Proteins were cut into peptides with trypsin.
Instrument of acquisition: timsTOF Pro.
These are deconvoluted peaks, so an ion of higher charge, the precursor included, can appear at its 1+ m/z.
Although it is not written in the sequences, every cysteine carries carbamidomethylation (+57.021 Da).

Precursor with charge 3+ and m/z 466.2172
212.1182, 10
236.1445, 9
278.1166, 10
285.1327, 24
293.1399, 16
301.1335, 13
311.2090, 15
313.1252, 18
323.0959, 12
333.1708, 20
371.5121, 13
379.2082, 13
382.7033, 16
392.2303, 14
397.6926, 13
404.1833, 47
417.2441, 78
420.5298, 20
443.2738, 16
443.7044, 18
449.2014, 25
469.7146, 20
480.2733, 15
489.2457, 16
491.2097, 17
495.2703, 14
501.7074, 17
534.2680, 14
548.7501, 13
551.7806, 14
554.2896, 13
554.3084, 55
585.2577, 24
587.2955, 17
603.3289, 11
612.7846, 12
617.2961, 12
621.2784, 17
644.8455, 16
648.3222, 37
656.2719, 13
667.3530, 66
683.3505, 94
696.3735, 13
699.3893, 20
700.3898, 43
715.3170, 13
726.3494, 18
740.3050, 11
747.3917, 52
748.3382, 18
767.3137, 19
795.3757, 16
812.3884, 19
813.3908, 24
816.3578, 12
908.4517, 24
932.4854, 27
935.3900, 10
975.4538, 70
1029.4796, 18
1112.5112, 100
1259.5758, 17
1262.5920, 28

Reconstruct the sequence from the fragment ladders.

A precursor at m/z 466.2172 with charge 3+ means a neutral mass of 1395.630 Da.

y series, read from the C-terminus, starting from water plus a proton (19.018):
y? 417.2441: +398.2263 = unidentified residues
y? 554.3084: +137.0643 = H
y? 683.3505: +129.0421 = E
y? 812.3884: +129.0379 = E
y? 975.4538: +163.0654 = Y
y? 1112.5112: +137.0574 = H
y? 1259.5758: +147.0646 = F
From the end of the y ladder to the whole peptide (MH+): 137.06 = H

The b series is read from the N-terminus and starts from a proton (1.007):
b2 285.1327: +284.1254 = a gap, perhaps F + H
b4 585.2577: +300.1250 = a gap, perhaps H + Y, or N + W

Sequence with mass gaps: HFHYEEH{398.2263}.

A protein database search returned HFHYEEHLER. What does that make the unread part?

398.2263 Da is LER, whose residues add up to 398.228.
Its calculated mass is 1395.632 Da, and the precursor gives 1395.630.

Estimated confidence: confident
Peak identities: [(417.24, "y3"), (554.31, "y4"), (683.35, "y5"), (812.39, "y6"), (975.45, "y7"), (1112.51, "y8"), (1259.58, "y9"), (420.53, "y9+++"), (285.13, "b2"), (585.26, "b4"), (333.17, "y5-H2O++"), (795.38, "y6-NH3"), (397.69, "y6-H2O++"), (621.28, "y9-H2O++"), (404.18, "b3-H2O")]